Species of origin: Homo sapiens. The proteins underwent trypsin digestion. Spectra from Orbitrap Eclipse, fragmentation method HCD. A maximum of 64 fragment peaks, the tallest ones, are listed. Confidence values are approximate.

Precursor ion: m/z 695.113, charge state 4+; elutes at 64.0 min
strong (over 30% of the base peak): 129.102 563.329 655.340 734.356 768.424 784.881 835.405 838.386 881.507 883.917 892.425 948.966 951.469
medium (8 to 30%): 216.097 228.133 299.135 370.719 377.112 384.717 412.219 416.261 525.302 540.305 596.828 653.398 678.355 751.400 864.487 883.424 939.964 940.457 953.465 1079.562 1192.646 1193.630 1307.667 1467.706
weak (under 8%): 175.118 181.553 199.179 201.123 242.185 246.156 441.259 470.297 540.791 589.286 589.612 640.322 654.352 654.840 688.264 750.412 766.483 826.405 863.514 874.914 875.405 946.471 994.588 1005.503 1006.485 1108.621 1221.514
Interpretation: DLKPSNLLLNTTC[Carbamidomethyl]DLKIC[Carbamidomethyl]DFGLAR (confidence 0.65); or DLKPSNLLINTTC[Carbamidomethyl]DLKIC[Carbamidomethyl]DFGLAR (confidence 0.35)
The sequence fits with Ile and with Leu.
Marked peaks, assuming the first:
175.118  y1
246.156  y2
416.261  y4
563.329  y5
678.355  y6
838.386  y7
951.469  y8
1079.562  y9
1192.646  y10
596.828  y10++
1307.667  y11
1467.706  y12
734.356  y12++
784.881  y13++
835.405  y14++
892.425  y15++
948.966  y16++
1005.503  y17++
655.340  b6
768.424  b7
384.717  b7++
881.507  b8
441.259  b8++
994.588  b9
826.405  y14-H2O++
883.424  y15-H2O++
883.917  y15-NH3++
939.964  y16-H2O++
940.457  y16-NH3++
750.412  b7-H2O
751.400  b7-NH3
864.487  b8-NH3
201.123  a2
216.097  internal NT
228.133  internal NL
242.185  internal LK
299.135  internal PSN
377.112  internal TC[Carbamidomethyl]D
412.219  internal PSNL
470.297  internal DLKI
525.302  internal PSNLL